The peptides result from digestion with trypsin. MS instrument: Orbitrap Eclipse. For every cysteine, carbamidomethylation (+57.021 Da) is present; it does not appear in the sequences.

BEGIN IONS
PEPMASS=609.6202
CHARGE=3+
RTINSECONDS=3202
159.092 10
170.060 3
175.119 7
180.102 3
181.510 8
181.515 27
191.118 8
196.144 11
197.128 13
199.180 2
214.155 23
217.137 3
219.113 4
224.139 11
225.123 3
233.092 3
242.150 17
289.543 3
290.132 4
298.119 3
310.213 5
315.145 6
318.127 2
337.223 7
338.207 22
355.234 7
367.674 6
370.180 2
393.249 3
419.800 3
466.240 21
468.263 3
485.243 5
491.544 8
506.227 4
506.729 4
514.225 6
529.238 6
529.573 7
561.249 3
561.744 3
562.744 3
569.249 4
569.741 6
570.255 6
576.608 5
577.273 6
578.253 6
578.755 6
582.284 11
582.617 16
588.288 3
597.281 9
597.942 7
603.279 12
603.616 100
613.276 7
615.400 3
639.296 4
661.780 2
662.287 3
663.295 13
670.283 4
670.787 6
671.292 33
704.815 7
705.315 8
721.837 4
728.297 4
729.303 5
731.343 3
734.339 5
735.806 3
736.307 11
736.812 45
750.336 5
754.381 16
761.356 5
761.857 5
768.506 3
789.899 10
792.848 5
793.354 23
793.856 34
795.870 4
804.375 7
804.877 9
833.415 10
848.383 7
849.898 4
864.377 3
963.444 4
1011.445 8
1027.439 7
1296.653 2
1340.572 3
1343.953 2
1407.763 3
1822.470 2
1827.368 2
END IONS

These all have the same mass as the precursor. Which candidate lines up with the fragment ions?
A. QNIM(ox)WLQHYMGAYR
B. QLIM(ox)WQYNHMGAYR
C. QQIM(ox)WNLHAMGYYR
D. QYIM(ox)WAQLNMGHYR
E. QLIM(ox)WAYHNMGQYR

B, sequence QLIM(ox)WQYNHMGAYR. In terms of matched b and y ions, the counts are 4 for A, 15 for B, 2 for C, 3 for D and 9 for E.

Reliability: 0.95
Fragment annotation:
* 175.12 = y1 +R
* 466.24 = y4 +GAY
* 597.28 = y5 +M
* 734.34 = y6 +H
* 367.67 = y6++
* 848.38 = y7 +N
* 1011.45 = y8 +Y
* 506.23 = y8++
* 570.26 = y9++ +Q
* 663.30 = y10++ +W
* 736.81 = y11++ +M(ox)
* 491.54 = y11+++
* 793.35 = y12++ +I
* 529.24 = y12+++
* 849.90 = y13++ +L
* 242.15 = b2 +QL
* 355.23 = b3 +I
* 561.74 = y9-NH3++
* 704.82 = y11-CH4SO++
* 728.30 = y11-NH3++
* 761.36 = y12-CH4SO++
* 224.14 = b2-H2O
* 225.12 = b2-NH3
* 337.22 = b3-H2O
* 338.21 = b3-NH3
* 485.24 = b4-NH3
* 214.16 = a2
* 588.29 = p-CH4SO+++
* 603.62 = p-H2O+++
* 315.15 = int(WQ)
* 159.09 = Imm-W
* 506.73 = y8++ M+1
* 529.57 = y12+++ M+1
* 705.32 = y11-CH4SO++ M+1
* 761.86 = y12-CH4SO++ M+1
* 793.86 = y12++ M+1